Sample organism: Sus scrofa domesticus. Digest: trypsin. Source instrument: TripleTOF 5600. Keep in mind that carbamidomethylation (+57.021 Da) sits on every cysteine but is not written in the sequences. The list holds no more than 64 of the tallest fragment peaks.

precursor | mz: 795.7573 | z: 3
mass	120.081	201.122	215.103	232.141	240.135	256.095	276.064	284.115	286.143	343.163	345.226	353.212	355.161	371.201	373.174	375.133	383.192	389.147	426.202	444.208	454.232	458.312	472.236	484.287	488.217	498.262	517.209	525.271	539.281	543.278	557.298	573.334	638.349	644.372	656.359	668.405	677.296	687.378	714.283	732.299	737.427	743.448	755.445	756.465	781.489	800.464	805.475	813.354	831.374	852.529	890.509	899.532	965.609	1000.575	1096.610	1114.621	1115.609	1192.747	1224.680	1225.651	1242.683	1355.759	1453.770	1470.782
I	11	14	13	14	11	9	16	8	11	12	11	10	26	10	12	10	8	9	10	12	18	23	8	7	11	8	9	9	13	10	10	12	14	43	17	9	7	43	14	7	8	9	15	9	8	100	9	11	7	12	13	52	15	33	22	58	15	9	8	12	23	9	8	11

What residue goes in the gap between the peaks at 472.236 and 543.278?
They sit 71.042 apart, and that matches alanine (A) (residue mass 71.037).

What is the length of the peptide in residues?
22 residues in total.

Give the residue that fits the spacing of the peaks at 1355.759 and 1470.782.
Spacing 115.023 -> aspartate (D), residue mass 115.027.

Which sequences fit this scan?
1) VDASVALVCDLQNTVINDLIGR: good

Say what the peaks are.
232.141 -> y2, 345.226 -> y3, 458.312 -> y4, 573.334 -> y5, 687.378 -> y6, 800.464 -> y7, 899.532 -> y8, 1000.575 -> y9, 1114.621 -> y10, 1242.683 -> y11, 1355.759 -> y12, 1470.782 -> y13, 215.103 -> b2, 286.143 -> b3, 373.174 -> b4, 472.236 -> b5, 543.278 -> b6, 656.359 -> b7, 1096.610 -> y10-H2O, 1224.680 -> y11-H2O, 1225.651 -> y11-NH3, 1453.770 -> y13-NH3, 355.161 -> b4-H2O, 454.232 -> b5-H2O, 525.271 -> b6-H2O, 638.349 -> b7-H2O, 737.427 -> b8-H2O, 201.122 -> int TV, 276.064 -> int CD, 343.163 -> int IND, 375.133 -> int VCD, 389.147 -> int CDL, 488.217 -> int LVCD, 517.209 -> int CDLQ

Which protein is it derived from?
Short/branched chain specific acyl-CoA dehydrogenase, mitochondrial (ACADSB, A0A4X1SF08), residues 171 to 192 (shared; other genes: 7).